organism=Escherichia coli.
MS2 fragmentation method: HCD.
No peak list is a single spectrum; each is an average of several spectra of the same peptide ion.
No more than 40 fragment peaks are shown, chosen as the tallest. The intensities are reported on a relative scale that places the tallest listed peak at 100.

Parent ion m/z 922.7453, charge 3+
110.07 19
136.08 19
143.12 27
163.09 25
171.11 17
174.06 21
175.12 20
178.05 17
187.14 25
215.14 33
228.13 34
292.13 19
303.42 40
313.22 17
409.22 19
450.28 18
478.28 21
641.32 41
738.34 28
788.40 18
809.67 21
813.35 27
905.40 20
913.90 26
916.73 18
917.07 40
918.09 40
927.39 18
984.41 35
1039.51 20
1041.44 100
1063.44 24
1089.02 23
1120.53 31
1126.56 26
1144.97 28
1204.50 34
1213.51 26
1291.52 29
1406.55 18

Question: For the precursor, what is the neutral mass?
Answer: The calculation (m/z − 1.00728) × 3 returns 2765.214 Da.

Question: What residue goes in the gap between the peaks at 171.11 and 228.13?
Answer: Observed difference: 57.02. Matching residue: glycine (G). Residue mass: 57.02.

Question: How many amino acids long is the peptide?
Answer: Number of residues: 26.

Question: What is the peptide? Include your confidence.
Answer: AVGLHYFSKGNGEDSYGGNGDMTYAR (0.99)

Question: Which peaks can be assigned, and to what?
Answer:
- y1, 175.12
- y3, 409.22
- y7, 813.35
- y8, 927.39
- y9, 984.41
- y10, 1041.44
- y11, 1204.50
- y12, 1291.52
- y13, 1406.55
- y21++, 1144.97
- y22++, 1213.51
- b2, 171.11
- b3, 228.13
- b5, 478.28
- b7, 788.40
- b14++, 738.34
- b21++, 1063.44
- a2, 143.12
- a5, 450.28
- parent-H2O+++, 916.73
- parent-NH3+++, 917.07
- imm(H), 110.07
- imm(Y), 136.08

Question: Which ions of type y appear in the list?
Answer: y1, y3, y7, y8, y9, y10, y11, y12, y13, y21 and y22.